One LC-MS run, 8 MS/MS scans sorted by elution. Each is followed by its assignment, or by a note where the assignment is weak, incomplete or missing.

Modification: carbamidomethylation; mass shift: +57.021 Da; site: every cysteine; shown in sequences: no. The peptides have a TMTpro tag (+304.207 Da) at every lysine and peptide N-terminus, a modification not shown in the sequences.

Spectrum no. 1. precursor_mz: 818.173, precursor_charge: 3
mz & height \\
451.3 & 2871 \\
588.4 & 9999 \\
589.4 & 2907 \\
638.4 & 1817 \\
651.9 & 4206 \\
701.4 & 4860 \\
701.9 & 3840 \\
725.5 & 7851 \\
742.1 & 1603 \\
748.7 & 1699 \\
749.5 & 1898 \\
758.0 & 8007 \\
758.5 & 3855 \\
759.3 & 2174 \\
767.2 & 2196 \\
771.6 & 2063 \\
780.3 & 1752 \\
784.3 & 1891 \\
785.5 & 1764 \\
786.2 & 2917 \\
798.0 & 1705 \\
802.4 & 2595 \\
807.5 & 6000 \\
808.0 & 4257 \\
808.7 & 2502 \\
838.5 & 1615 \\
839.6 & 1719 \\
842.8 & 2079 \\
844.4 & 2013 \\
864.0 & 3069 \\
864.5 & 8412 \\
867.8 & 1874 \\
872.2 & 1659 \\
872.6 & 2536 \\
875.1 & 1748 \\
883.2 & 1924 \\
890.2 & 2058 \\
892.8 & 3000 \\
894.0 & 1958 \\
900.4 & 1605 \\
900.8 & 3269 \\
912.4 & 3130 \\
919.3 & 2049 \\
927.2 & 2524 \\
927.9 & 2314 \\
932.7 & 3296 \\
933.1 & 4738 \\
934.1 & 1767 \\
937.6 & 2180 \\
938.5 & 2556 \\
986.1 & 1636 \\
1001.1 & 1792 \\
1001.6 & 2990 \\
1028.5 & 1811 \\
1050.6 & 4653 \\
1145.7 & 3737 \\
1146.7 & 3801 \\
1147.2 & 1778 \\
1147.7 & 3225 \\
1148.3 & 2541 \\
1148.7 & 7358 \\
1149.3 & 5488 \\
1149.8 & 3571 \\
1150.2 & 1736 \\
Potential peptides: none found

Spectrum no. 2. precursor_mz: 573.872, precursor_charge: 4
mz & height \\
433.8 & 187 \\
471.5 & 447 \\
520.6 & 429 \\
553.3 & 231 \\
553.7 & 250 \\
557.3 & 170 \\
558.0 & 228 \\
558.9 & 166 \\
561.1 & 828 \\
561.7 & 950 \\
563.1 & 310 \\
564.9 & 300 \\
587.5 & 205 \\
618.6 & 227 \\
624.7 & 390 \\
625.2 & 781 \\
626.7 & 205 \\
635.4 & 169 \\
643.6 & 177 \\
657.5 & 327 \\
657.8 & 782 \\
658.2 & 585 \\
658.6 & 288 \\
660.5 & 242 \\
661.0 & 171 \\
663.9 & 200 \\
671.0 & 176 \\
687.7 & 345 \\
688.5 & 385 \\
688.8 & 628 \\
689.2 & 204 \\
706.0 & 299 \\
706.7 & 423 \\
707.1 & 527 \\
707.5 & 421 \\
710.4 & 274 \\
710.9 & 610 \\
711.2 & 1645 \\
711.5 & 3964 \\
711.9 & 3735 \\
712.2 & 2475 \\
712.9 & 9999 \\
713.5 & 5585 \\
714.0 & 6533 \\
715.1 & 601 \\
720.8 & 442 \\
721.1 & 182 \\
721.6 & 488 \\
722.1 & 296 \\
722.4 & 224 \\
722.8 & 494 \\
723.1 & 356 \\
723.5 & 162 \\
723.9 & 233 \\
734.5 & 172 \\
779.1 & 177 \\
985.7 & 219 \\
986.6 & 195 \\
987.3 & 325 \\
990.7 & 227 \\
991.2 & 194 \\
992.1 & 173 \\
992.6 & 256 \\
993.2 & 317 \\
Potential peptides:
1. KELKFVTLVFR 35%
2. other 65%
Peak identities: no assignments

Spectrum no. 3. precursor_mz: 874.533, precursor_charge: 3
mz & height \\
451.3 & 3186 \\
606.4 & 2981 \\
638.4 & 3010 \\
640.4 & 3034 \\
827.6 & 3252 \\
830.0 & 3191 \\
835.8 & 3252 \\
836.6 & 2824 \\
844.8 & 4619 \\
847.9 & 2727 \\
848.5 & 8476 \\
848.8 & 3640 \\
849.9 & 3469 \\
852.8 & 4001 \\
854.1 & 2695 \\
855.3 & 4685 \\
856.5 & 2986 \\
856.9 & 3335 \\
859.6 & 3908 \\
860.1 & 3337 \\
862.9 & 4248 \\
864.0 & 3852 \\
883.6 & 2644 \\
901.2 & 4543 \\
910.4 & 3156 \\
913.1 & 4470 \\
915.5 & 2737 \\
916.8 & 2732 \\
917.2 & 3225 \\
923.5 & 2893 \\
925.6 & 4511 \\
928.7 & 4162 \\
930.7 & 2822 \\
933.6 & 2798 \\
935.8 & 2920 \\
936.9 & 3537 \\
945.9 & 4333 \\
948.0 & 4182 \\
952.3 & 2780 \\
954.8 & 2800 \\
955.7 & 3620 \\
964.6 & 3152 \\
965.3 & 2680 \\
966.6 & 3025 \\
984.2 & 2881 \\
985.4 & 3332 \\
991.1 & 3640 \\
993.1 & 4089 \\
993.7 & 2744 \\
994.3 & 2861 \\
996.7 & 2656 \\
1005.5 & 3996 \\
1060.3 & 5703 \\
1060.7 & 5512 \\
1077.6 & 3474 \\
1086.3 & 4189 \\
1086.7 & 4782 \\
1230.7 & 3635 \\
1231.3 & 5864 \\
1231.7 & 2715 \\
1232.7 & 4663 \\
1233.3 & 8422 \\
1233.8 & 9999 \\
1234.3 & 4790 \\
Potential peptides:
1. YLGPQYVTAITNLKK 65%
2. other 35%
Peak identities:
| m/z | ion |
|---|---|
| 451.3 | y1 |
| 606.4 | y5++ |
| 638.4 | b3 |
| 883.6 | y2 |
| 996.7 | y3 |
| 1077.6 | y14++ |
| 1086.3 | b14++ |

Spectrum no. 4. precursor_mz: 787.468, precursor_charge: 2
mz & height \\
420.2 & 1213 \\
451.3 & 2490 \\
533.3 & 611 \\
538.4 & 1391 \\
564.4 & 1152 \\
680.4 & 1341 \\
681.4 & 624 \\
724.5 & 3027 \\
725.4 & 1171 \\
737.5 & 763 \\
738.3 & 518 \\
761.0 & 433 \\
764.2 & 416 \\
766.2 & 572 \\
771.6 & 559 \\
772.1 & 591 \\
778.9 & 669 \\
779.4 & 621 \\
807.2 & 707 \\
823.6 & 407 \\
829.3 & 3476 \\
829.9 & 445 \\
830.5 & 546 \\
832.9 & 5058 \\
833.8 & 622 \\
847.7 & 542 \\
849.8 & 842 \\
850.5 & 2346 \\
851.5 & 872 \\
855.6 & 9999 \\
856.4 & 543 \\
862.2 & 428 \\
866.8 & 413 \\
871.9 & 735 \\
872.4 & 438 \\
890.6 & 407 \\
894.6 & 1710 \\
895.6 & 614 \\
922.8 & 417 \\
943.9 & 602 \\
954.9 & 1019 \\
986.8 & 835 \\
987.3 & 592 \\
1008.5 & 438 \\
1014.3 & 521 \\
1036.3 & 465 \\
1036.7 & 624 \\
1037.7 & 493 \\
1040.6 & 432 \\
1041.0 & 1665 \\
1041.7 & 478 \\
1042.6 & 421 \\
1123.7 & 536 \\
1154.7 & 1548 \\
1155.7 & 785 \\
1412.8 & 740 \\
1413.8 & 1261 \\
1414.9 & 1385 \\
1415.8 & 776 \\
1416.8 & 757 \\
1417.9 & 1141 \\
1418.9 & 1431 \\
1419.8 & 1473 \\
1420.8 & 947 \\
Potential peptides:
1. DLFGIWSK 95%
Bonds covered: 7 of 7; Stretches of unproven order: none
Peak identities:
| m/z | ion |
|---|---|
| 420.2 | b1 |
| 451.3 | y1 |
| 533.3 | b2 |
| 538.4 | y2 |
| 680.4 | b3 |
| 681.4 | b3 isotope |
| 724.5 | y3 |
| 725.4 | y3 isotope |
| 737.5 | b4 |
| 850.5 | b5 |
| 851.5 | b5 isotope |
| 894.6 | y5 |
| 895.6 | y5 isotope |
| 1036.7 | b6 |
| 1037.7 | b6 isotope |
| 1041.7 | y6 |
| 1123.7 | b7 |
| 1154.7 | y7 |
| 1155.7 | y7 isotope |

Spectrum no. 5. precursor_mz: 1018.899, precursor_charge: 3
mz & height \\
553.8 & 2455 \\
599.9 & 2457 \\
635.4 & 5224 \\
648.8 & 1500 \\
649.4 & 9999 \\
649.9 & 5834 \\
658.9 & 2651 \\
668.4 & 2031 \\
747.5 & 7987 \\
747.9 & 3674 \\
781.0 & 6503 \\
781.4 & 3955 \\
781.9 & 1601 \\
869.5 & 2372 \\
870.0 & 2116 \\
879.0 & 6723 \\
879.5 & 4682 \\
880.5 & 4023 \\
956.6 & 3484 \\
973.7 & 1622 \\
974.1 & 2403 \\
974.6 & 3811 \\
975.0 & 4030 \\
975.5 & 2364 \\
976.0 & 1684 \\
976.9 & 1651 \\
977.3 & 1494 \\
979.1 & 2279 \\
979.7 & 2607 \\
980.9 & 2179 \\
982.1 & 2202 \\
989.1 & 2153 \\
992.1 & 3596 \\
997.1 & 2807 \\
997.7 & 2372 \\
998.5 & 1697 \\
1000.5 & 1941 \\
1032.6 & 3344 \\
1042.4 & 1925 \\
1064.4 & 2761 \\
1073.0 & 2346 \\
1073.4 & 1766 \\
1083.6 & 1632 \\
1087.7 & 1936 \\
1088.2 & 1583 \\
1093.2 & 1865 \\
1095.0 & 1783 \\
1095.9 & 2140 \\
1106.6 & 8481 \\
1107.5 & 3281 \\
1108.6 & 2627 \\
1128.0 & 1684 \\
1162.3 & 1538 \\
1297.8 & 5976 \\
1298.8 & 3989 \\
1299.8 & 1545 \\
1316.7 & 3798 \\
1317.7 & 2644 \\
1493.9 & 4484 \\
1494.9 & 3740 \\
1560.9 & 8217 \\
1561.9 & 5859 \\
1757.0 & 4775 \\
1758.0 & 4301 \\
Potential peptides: no confident match

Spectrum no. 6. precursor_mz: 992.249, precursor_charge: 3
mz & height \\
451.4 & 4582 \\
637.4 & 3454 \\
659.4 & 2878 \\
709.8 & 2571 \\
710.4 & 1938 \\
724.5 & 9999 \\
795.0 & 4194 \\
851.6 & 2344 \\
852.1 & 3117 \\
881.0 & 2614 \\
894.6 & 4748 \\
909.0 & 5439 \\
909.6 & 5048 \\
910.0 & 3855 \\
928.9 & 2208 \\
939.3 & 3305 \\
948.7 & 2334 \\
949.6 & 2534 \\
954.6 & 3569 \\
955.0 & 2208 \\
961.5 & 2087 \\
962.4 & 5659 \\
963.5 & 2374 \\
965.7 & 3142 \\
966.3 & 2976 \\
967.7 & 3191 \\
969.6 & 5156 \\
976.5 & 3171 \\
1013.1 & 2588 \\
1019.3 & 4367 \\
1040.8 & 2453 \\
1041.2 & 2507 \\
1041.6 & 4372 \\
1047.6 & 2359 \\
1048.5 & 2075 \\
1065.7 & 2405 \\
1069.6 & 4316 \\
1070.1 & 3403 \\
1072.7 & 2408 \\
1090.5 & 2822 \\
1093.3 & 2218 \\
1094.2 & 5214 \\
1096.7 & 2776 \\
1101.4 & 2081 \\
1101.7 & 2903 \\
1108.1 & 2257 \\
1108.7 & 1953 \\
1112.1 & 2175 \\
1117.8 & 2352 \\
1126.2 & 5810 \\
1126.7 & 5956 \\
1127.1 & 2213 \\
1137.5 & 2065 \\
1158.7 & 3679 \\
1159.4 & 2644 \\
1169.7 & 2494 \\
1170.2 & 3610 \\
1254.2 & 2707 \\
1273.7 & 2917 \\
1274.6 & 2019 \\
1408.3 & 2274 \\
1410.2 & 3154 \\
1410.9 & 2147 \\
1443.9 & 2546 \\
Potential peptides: unassigned

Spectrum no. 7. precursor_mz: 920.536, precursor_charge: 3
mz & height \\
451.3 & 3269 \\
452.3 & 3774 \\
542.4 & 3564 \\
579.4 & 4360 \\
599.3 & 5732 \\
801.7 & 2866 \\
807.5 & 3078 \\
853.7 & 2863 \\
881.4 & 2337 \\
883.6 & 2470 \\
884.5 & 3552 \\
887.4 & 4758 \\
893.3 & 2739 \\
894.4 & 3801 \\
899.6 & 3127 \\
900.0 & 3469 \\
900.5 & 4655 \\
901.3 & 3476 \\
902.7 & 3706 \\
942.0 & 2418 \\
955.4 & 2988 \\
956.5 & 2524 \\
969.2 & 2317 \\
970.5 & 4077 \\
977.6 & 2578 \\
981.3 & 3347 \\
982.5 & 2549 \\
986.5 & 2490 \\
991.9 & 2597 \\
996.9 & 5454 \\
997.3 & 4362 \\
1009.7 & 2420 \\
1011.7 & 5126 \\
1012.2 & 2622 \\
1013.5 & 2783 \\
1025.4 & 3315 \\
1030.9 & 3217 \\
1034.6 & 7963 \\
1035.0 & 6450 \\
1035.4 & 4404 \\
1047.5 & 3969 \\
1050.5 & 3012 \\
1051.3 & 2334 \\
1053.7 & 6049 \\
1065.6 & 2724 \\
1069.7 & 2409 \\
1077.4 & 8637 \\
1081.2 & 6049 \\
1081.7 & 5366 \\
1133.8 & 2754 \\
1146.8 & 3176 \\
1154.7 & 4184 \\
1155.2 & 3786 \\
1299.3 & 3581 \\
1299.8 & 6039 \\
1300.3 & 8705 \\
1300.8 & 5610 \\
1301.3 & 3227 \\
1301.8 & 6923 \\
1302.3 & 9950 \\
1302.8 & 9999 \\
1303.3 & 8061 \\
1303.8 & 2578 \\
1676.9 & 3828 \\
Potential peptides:
1. FFPFGFVQLSSDLSKK 95%
Bonds covered: 9 of 15; Stretches of unproven order: P3-G5, Q8-D12
Peak identities:
| m/z | ion |
|---|---|
| 451.3 | y1 |
| 452.3 | b1 |
| 542.4 | y4++ |
| 599.3 | b2 |
| 807.5 | y9++ |
| 883.6 | y2 |
| 900.5 | b5 |
| 970.5 | y3 |
| 1047.5 | b6 |
| 1081.2 | y14++ |
| 1154.7 | y15++ |
| 1676.9 | b12 |

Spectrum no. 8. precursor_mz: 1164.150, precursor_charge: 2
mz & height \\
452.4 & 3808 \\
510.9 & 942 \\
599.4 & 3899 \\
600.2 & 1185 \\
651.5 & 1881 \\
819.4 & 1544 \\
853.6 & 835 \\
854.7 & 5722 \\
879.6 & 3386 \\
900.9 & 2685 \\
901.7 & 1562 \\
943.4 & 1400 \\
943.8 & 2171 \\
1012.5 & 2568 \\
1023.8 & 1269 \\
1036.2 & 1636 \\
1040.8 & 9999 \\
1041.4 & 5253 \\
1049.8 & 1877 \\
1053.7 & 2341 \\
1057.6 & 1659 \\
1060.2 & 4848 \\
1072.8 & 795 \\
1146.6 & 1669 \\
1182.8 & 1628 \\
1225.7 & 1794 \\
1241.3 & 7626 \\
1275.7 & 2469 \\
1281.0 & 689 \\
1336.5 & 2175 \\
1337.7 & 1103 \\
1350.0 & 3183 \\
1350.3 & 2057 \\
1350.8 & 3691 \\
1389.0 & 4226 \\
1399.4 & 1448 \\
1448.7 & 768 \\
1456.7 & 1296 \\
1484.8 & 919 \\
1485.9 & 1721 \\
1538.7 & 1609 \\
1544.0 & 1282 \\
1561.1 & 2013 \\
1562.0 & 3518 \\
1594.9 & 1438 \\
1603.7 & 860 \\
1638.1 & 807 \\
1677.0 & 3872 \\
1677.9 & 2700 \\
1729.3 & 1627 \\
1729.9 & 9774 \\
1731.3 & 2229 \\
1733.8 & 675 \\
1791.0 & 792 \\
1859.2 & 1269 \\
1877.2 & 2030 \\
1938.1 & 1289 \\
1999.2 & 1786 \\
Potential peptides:
1. FFPFGFVQLSSDLSK 95%
Bonds covered: 10 of 14; Stretches of unproven order: P3-F4, G5-F6, L9-S10, L13-S14
Peak identities:
| m/z | ion |
|---|---|
| 452.4 | b1 |
| 599.4 | b2 |
| 600.2 | b2 isotope |
| 651.5 | y3 |
| 853.6 | y5 |
| 1053.7 | y7 |
| 1146.6 | b7 |
| 1281.0 | y9 |
| 1484.8 | y11 |
| 1544.0 | b11-H2O |
| 1562.0 | b11 |
| 1677.0 | b12 |
| 1677.9 | b12 isotope |
| 1729.3 | y13 |
| 1859.2 | b14-H2O or y14-NH3 |
| 1877.2 | b14 |

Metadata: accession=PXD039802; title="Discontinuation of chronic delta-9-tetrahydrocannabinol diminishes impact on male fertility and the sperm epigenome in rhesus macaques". Sample organism: Macaca mulatta. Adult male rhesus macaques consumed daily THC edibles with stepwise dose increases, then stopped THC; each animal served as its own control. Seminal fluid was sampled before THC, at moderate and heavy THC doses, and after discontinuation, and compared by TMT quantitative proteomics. Sample conditions: run type: fraction series; material: seminal fluid; mixed conditions: pre-THC, moderate THC, heavy THC and post-discontinuation samples plus pooled reference. The peptides result from digestion with trypsin. For these measurements the instrument was Orbitrap Fusion. MS2 resolution: low (0.5 m/z tolerance).